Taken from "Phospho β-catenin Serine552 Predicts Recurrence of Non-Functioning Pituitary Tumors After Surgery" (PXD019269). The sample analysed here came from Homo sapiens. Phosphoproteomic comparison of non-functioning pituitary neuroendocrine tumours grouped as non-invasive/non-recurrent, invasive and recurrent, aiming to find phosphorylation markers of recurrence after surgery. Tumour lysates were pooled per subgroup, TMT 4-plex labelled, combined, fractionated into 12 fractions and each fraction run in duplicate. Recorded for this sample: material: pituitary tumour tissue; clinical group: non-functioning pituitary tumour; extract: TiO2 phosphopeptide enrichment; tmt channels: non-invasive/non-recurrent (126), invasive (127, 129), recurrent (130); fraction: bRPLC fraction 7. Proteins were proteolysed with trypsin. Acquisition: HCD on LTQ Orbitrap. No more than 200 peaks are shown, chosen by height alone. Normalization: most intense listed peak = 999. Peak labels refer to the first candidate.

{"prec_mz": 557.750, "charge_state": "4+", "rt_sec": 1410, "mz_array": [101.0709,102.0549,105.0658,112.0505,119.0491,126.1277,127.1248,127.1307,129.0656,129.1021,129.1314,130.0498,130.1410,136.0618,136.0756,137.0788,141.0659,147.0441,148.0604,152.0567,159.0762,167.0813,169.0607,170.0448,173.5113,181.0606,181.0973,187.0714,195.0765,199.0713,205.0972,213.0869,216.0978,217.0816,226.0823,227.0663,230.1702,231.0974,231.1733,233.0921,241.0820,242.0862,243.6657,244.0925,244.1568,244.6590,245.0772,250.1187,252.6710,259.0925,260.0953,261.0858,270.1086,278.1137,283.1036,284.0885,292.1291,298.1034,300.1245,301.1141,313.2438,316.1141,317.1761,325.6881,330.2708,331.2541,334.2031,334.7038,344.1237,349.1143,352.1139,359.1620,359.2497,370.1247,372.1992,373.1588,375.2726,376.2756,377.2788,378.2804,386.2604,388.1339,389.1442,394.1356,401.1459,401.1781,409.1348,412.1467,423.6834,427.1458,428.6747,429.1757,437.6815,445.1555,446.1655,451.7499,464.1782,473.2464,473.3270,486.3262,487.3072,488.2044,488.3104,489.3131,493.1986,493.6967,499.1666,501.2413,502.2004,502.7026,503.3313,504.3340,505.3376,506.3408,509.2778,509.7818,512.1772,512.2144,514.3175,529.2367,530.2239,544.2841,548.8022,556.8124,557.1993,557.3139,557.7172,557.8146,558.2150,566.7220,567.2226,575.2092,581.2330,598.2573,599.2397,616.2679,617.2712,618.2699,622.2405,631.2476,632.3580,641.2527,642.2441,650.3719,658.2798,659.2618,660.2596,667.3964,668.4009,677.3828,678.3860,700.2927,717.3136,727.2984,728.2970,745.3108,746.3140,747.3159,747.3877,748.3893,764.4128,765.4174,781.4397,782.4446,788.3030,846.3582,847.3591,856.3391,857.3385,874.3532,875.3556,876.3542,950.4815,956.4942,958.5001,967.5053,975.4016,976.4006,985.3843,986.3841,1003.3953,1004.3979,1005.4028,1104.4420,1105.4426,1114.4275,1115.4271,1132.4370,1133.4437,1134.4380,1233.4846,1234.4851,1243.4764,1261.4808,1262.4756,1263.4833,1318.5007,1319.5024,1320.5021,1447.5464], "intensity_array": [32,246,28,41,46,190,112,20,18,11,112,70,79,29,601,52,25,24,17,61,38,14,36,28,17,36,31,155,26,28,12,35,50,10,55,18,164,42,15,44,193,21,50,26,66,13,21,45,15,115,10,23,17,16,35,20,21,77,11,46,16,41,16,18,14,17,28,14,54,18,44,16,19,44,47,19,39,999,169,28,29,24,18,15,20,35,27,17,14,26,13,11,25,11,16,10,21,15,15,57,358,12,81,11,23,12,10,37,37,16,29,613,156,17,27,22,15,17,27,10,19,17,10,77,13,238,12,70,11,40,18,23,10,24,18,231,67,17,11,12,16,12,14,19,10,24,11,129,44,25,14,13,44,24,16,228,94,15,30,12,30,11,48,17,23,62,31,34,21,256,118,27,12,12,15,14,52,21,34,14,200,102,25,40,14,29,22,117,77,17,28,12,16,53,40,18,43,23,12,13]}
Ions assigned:
* 376.2756 = y1+
* 504.3340 = y2+
* 252.6710 = y2++
* 667.3964 = y3+
* 334.2031 = y3++
* 781.4397 = y4+
* 967.5053 = y6+
* 216.0978 = b2+
* 372.1992 = b3+
* 501.2413 = b4+
* 616.2679 = b5+
* 745.3108 = b6+
* 373.1588 = b6++
* 874.3532 = b7+
* 437.6815 = b7++
* 1003.3953 = b8+
* 502.2004 = b8++
* 1132.4370 = b9+
* 566.7220 = b9++
* 1261.4808 = b10+
* 631.2476 = b10++
* 1318.5007 = b11+
* 1447.5464 = b12+
* 359.2497 = y1-NH3+
* 486.3262 = y2-H2O+
* 487.3072 = y2-NH3+
* 244.1568 = y2-NH3++
* 650.3719 = y3-NH3+
* 325.6881 = y3-NH3++
* 764.4128 = y4-NH3+
* 950.4815 = y6-NH3+
* 199.0713 = b2-NH3+
* 598.2573 = b5-H2O+
* 599.2397 = b5-NH3+
* 300.1245 = b5-NH3++
* 727.2984 = b6-H2O+
* 856.3391 = b7-H2O+
* 428.6747 = b7-H2O++
* 985.3843 = b8-H2O+
* 493.1986 = b8-H2O++
* 1114.4275 = b9-H2O+
* 1243.4764 = b10-H2O+
* 622.2405 = b10-H2O++
* 473.2464 = a4+
* 717.3136 = a6+
* 846.3582 = a7+
* 975.4016 = a8+
* 1104.4420 = a9+
* 1233.4846 = a10+
* 159.0762 = internal EG-CO
* 169.0607 = internal EG-H2O
* 187.0714 = internal EG
* 217.0816 = internal ED-CO
* 226.0823 = internal EN-H2O
* 227.0663 = internal ED-H2O
* 231.0974 = internal EE-CO
* 241.0820 = internal EE-H2O
* 244.0925 = internal EN
* 245.0772 = internal ED
* 250.1187 = internal NY-CO
* 259.0925 = internal EE
* 278.1137 = internal NY
* 283.1036 = internal GEN-H2O
* 292.1291 = internal YQ
* 298.1034 = internal EEG-H2O
* 301.1141 = internal GEN
* 316.1141 = internal EEG
* 370.1247 = internal EEE-H2O
* 388.1339 = internal EEE
* 401.1781 = internal RED
* 445.1555 = internal EEEG
* 464.1782 = internal GENY
* 529.2367 = internal QRED
* 530.2239 = internal REDE
* 101.0709 = Imm-Q
* 102.0549 = Imm-E
* 136.0756 = Imm-Y
* 230.1702 = intact tag
* 126.1277 = tag reporter
* 127.1248 = tag reporter
* 127.1307 = tag reporter
* 129.1314 = tag reporter
* 130.1410 = tag reporter
* 137.0788 = Imm-Y isotope
* 231.1733 = intact tag isotope
* 242.0862 = internal EE-H2O isotope
* 244.6590 = y2-NH3++ isotope
* 260.0953 = internal EE isotope
* 334.7038 = y3++ isotope
* 377.2788 = y1+ isotope
* 378.2804 = y1+ 2nd isotope
* 429.1757 = b7-H2O++ isotope
* 488.3104 = y2-NH3+ isotope
* 489.3131 = y2-NH3+ 2nd isotope
* 493.6967 = b8-H2O++ isotope
* 502.7026 = b8++ isotope
* 505.3376 = y2+ isotope
* 506.3408 = y2+ 2nd isotope
* 567.2226 = b9++ isotope
* 617.2712 = b5+ isotope
* 618.2699 = b5+ 2nd isotope
* 668.4009 = y3+ isotope
* 728.2970 = b6-H2O+ isotope
* 746.3140 = b6+ isotope
* 747.3159 = b6+ 2nd isotope
* 765.4174 = y4-NH3+ isotope
* 782.4446 = y4+ isotope
* 847.3591 = a7+ isotope
* 857.3385 = b7-H2O+ isotope
* 875.3556 = b7+ isotope
* 876.3542 = b7+ 2nd isotope
* 976.4006 = a8+ isotope
* 986.3841 = b8-H2O+ isotope
* 1004.3979 = b8+ isotope
* 1005.4028 = b8+ 2nd isotope
* 1105.4426 = a9+ isotope
* 1115.4271 = b9-H2O+ isotope
* 1133.4437 = b9+ isotope
* 1134.4380 = b9+ 2nd isotope
* 1234.4851 = a10+ isotope
* 1262.4756 = b10+ isotope
* 1263.4833 = b10+ 2nd isotope
* 1319.5024 = b11+ isotope
* 1320.5021 = b11+ 2nd isotope
Top candidate: SQREDEEEEEGENYQK[TMT6plex] (0.99)
Chemical formula: C87[13C]4H139N24[15N]O40; Calculated mass: 2226.9716 Da; Intensity explained: 81%; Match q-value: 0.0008; Source protein: Secretogranin-1 (CHGB, P05060); Protein positions: 160-175; Species: Homo sapiens; Neutral mass: 2226.971 Da